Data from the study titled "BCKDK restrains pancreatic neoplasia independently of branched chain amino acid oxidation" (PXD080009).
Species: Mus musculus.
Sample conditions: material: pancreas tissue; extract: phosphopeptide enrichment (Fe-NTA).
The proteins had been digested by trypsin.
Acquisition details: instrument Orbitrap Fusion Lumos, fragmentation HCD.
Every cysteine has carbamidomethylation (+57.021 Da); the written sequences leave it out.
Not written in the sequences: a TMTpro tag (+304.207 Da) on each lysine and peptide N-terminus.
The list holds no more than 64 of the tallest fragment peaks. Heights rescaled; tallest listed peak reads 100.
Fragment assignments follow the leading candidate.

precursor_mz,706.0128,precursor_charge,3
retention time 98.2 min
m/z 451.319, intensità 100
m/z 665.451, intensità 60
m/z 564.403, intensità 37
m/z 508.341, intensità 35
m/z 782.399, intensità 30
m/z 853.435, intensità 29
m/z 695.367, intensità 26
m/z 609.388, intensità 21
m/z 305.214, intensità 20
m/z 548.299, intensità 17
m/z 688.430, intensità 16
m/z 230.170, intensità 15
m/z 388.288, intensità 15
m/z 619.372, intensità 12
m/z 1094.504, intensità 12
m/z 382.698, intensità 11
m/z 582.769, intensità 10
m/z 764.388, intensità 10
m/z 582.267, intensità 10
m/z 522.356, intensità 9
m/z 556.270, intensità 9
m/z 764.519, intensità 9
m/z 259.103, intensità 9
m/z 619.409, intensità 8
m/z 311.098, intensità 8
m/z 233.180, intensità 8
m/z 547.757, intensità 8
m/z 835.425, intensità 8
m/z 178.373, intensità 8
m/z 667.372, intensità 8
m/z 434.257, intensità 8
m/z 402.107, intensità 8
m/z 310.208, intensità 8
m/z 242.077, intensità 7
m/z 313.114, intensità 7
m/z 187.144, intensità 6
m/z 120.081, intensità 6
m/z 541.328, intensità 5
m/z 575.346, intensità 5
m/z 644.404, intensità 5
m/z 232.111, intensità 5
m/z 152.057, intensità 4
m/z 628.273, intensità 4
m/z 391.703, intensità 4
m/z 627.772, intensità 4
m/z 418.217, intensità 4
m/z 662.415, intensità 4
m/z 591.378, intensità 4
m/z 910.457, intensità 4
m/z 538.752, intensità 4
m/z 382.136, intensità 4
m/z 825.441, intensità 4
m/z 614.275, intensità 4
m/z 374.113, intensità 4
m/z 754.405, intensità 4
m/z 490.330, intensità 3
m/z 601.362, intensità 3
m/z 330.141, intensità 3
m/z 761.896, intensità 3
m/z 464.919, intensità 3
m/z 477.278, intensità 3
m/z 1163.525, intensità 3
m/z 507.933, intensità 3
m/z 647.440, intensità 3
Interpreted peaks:
y1 +K: 451.319
y2 +L: 564.403
y3 +T: 665.451
y4 +V: 764.519
b1 +E: 434.257
b2 +N: 548.299
b3 +F: 695.367
b4 +S: 782.399
b5 +A: 853.435
b6 +G: 910.457
y3-H2O: 647.440
b4-H2O: 764.388
b5-H2O: 835.425
b8-H3PO4: 1094.504
a3: 667.372
a4: 754.405
a5: 825.441
imm. F: 120.081
cleaved tag: 305.214
Match: ENFSAGS(ph)DCVTLK (0.99)
Modifications: phosphorylation on S7
Molecular formula: C75[13C]14H145N18[15N]4O32PS
Calculated monoisotopic mass: 2115.0205 Da
Mass error: -1.8 ppm
Explained intensity: 54%
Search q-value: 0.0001
Protein: Protein FAM110C (Fam110c, Q8VE94)
Species: Mus musculus
Precursor neutral mass: 2115.017 Da
Order not fixed by the main ion series: S7-C9